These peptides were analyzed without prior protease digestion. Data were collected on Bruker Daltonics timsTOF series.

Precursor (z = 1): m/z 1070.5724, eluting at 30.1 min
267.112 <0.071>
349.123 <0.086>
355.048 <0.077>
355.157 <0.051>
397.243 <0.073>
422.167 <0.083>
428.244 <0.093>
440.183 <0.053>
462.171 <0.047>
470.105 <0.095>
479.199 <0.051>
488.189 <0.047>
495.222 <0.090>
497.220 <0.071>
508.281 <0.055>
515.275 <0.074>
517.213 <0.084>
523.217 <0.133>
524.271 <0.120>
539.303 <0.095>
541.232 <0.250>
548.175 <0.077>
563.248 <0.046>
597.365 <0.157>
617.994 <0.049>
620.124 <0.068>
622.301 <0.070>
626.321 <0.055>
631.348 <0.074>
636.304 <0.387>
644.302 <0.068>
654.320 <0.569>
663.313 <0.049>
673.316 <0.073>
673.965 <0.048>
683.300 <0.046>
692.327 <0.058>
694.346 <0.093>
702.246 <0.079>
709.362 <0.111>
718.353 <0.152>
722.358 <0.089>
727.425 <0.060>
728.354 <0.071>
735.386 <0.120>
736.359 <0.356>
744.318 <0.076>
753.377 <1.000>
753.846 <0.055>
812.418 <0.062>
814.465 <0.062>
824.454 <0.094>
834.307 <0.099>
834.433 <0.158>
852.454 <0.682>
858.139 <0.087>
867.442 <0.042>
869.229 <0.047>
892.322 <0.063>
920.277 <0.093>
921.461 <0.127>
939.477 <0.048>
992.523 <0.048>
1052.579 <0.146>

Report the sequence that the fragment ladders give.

The precursor at m/z 1070.5724, charge 1+, has a neutral mass of 1069.565 Da.

In the b series, reading runs from the N-terminus and begins at a proton (1.007):
b? 440.183: +439.176 = a gap (residues unknown)
b? 541.232: +101.049 = T
b? 654.320: +113.088 = L/I
b? 753.377: +99.057 = V
b? 852.454: +99.077 = V
b? 939.477: +87.023 = S
Delta (MH+ - H2O - last b): 113.08 = L/I

Combined: [gap 439.176]TLVVSL. These steps give only the mass of each gap. Each L may be isoleucine.

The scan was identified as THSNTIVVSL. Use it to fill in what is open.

439.176 = THSN (calculated 439.182)
Peptide mass: 1069.577 Da (calculated).

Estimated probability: 99%
Peaks accounted for:
- int NTIV, 428.244
- b4, 440.183
- b5-H2O, 523.217
- b5, 541.232
- a6, 626.321
- b6-H2O, 636.304
- b6, 654.320
- y7-H2O, 727.425
- b7-H2O, 735.386
- b7-NH3, 736.359
- b7, 753.377
- y8-H2O, 814.465
- a8, 824.454
- b8-H2O, 834.433
- b8, 852.454
- b9-H2O, 921.461
- b9, 939.477
- precursor-H2O, 1052.579